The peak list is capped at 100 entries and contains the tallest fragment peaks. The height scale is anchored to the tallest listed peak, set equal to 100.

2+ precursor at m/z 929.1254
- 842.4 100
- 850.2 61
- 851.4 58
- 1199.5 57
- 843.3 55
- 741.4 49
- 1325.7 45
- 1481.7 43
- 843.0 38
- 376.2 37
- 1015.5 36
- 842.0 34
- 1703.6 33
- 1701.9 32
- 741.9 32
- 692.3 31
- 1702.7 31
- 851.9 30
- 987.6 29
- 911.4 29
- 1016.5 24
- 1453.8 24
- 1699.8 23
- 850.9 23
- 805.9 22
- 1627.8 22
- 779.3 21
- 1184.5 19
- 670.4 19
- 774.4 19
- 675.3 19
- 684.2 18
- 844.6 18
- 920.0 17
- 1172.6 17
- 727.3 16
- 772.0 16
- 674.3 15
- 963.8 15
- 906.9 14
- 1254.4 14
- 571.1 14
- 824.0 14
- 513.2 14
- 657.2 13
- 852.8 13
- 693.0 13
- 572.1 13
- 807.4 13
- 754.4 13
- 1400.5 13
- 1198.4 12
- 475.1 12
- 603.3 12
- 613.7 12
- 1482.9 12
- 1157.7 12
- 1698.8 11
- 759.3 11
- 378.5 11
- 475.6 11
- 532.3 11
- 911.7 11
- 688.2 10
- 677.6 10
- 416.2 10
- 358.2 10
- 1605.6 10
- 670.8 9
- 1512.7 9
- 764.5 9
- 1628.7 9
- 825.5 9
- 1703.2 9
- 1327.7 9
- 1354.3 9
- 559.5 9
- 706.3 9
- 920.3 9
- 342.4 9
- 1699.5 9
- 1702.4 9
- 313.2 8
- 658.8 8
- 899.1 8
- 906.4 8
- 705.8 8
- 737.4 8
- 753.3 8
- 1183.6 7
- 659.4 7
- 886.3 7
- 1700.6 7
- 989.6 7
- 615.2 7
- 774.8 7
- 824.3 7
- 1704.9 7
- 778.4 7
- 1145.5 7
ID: (+229.16)-AK(+229.16)K(+229.16)PAAAGVK(+229.16) (firm)
Monoisotopic mass: 1856.2383 Da
Mass error: -1.1 ppm
Bonds covered: 7 of 9
Protein's organism: Homo sapiens
Measured neutral mass: 1856.236 Da
Residues the ladder does not order: A1-K2, P4-A5
Marked peaks: 358.2 y1-H2O, 376.2 y1, 475.1 y2, 532.3 y3, 603.3 y4, 657.2 y5-NH3, 674.3 y5, 741.4 b9^2, 824.3 y7-H2O, 842.4 y7, 920.0 parent-H2O^2, 987.6 a3, 1015.5 b3, 1016.5 b3 13C, 1183.6 b5, 1199.5 y8, 1325.7 b7, 1481.7 b9

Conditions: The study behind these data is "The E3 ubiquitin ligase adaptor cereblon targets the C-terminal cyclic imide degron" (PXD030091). Organisms in this study: Homo sapiens and Bos taurus. Sample conditions: strain: MM.1S; material: cells. The peptides result from digestion with trypsin. Recorded with CID fragmentation (instrument: Orbitrap Fusion Lumos). Low-resolution MS/MS; allow 0.5 m/z on fragment masses.